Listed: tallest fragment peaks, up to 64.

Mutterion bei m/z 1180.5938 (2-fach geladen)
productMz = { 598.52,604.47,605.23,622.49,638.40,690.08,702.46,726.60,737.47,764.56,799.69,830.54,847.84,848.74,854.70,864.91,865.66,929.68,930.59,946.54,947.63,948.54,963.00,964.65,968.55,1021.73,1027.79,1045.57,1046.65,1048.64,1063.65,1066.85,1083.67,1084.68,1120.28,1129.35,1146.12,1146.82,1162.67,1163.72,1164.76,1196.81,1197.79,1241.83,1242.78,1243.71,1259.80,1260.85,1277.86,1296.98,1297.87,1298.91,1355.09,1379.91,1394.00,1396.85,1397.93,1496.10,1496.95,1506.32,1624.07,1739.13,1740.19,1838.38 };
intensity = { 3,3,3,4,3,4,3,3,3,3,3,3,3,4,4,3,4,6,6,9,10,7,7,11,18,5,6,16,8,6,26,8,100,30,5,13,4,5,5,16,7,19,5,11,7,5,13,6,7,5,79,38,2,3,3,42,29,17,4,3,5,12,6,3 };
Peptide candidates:
* TYSGNVDQVVTIDNQQSALTAK[Label:13C(6)15N(2)], 99%
PTMs: a heavy SILAC label on K22
Formula: C93[13C]6H162N26[15N]2O38
Precursor error: -0.7 ppm
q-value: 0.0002
Observed mass: 2359.173 Da
Fragment ions: y10 1083.67 | y12 1297.87 | y13 1396.85 | y12 iso1 1298.91 | y10 iso1 1084.68 | y13 iso1 1397.93 | b10 1063.65 | y11 1196.81 | y9 968.55 | y14 1496.10 | b10-H2O 1045.57 | b12-H2O 1259.80 | y16 1739.13 | b9 964.65 | b9-NH3 947.63 | b9-H2O 946.54 | b12 1277.86 | b9-NH3 iso1 948.54 | b11 1164.76 | y20++ 1048.64 | y16 iso1 1740.19 | y15 1624.07 | y11 iso1 1197.79 | b11-H2O 1146.82 | y14 iso1 1496.95 | b6 622.49 | b8 865.66 | y8 854.70 | b7 737.47 | y6 598.52 | b6-H2O 604.47 | y13-NH3 1379.91 | y7 726.60

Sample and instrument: Sample: Staphylococcus aureus subsp. aureus str. Newman. Experimental condition: strain: Newman; material: cells; medium: chemically defined medium without methionine; treatment: methionine addition after methionine deprivation; dose: 10 mM methionine. The digest was prepared with trypsin. Fragment m/z values are accurate only to about 0.5.